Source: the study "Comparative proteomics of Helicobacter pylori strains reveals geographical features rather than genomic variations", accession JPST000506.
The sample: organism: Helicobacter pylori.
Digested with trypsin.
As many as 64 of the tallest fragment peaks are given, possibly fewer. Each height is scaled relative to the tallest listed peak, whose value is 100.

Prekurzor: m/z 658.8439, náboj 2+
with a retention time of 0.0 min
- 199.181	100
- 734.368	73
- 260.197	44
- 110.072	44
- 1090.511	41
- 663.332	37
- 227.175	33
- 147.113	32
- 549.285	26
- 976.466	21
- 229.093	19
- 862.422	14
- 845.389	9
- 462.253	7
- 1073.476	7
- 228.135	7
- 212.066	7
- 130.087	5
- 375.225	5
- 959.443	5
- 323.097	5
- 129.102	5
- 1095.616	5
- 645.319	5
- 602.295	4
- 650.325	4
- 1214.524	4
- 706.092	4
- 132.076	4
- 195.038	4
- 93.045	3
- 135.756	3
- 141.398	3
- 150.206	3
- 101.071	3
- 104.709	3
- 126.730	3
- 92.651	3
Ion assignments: 199.181 is a2 | 734.368 is y7 | 260.197 is y2 | 1090.511 is y10 | 663.332 is y6 | 227.175 is b2 | 147.113 is y1 | 549.285 is y5 | 976.466 is y9 | 229.093 is internal NN | 862.422 is y8 | 845.389 is y8-NH3 | 462.253 is y4 | 1073.476 is y10-NH3 | 228.135 is internal LN | 130.087 is y1-NH3 | 375.225 is y3 | 959.443 is y9-NH3 | 129.102 is y1-H2O | 645.319 is y6-H2O | 602.295 is y11++ | 650.325 is prec-NH3++ | 101.071 is Imm-Q
Assignment: LLNNQANSSDIK - 0.99
Modified residues: none; Monoisotopic mass: 1315.6732 Da; Matched intensity: 84%; Cleavages seen: 11 of 11; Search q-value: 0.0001; Measured neutral mass: 1315.673 Da